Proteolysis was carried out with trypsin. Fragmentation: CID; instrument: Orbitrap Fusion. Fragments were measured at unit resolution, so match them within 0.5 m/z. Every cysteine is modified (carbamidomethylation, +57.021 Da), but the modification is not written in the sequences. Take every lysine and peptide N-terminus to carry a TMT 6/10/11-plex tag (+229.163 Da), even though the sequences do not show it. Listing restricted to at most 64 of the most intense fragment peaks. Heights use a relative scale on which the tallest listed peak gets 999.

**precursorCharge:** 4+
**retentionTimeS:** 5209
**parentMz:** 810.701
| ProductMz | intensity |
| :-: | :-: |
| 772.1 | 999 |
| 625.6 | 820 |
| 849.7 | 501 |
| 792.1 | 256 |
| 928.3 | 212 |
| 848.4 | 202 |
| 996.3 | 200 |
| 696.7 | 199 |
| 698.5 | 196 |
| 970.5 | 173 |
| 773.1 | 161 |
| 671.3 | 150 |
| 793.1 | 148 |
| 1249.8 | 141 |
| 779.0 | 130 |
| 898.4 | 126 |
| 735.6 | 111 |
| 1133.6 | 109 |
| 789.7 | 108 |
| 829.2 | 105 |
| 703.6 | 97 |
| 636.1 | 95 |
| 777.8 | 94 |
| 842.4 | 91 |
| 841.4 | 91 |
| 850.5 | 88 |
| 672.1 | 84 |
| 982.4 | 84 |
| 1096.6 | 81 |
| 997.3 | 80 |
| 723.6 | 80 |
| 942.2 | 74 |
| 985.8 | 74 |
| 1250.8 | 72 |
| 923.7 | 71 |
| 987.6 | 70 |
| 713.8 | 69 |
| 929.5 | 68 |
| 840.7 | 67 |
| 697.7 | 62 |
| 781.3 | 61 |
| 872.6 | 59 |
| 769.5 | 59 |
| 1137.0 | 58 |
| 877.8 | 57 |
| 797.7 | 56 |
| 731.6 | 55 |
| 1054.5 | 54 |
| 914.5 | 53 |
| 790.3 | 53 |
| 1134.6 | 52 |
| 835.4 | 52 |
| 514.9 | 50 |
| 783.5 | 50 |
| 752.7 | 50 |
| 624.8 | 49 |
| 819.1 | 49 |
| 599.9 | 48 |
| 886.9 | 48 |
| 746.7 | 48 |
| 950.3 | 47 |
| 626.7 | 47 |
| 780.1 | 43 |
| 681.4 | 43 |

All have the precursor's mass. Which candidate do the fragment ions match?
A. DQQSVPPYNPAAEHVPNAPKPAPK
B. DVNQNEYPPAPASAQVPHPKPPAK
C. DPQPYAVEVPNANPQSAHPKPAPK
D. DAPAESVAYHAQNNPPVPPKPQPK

It's D: DAPAESVAYHAQNNPPVPPKPQPK.

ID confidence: 0.99
Assigned peaks: 698.5 -> y4; 1249.8 -> y7; 625.6 -> y7^2; 772.1 -> y10^2; 829.2 -> y11^2; 950.3 -> y13^2; 985.8 -> y14^2; 970.5 -> b8; 1133.6 -> b9; 636.1 -> b10^2; 671.3 -> b11^2; 735.6 -> b12^2; 849.7 -> b14^2; 898.4 -> b15^2; 996.3 -> b17^2; 848.4 -> b20^3; 681.4 -> y4-NH3; 1134.6 -> b9+i; 1250.8 -> y7+i